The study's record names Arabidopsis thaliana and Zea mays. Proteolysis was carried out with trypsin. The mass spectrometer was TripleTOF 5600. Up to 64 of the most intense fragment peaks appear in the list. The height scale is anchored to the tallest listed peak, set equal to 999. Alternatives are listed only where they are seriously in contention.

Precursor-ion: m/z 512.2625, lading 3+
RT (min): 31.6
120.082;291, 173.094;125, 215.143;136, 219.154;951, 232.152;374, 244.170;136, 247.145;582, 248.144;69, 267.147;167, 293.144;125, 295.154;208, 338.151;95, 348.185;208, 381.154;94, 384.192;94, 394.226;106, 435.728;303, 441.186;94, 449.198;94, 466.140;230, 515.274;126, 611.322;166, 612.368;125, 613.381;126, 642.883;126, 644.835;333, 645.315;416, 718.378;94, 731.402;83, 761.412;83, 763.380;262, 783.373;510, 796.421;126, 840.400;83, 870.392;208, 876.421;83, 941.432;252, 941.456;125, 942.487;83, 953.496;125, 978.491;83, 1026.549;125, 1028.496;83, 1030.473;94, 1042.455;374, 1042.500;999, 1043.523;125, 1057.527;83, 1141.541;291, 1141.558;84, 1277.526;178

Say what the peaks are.
293.14,y5++
783.37,y7
870.39,y8
941.43,y9
1042.50,y10
1141.56,y11
644.84,y12++
718.38,y13++
247.15,b2
394.23,b3
219.15,a2
173.09,TA internal
120.08,F immonium
248.14,b2 13C

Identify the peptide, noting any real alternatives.
VFFVTASPTHTDGR
Estimated probability: 0.99